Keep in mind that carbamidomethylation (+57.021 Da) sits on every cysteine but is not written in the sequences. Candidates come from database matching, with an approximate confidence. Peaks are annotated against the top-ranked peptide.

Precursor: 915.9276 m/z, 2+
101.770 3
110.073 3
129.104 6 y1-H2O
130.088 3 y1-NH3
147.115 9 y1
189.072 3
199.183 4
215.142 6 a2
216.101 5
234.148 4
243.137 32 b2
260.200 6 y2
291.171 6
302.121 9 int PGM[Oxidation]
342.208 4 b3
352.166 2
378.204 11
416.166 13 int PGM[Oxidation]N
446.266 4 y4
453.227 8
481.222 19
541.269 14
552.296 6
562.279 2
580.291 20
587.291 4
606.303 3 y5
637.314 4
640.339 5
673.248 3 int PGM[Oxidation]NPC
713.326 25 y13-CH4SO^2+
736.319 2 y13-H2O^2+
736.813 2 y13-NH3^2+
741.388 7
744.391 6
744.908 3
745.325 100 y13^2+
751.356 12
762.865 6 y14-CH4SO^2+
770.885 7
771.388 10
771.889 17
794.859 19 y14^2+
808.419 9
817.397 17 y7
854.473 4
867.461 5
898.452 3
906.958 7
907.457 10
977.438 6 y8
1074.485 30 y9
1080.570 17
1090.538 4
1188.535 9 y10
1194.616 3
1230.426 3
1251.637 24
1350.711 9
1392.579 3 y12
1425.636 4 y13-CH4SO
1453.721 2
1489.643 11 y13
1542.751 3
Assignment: LEVPGM[Oxidation]NPCPNCGELK (confidence 99%)
Formula: C75H123N21O26S3; Theoretical neutral mass: 1829.8110 Da; Bond coverage: 11 of 15; Observed mass: 1829.841 Da

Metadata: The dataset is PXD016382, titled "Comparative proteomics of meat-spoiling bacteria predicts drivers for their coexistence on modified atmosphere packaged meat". Conditions of this sample: material: bacterial cells; medium: meat simulation medium; time: exponential growth phase. The digest was prepared with trypsin. These are HCD spectra acquired on Q Exactive HF-X.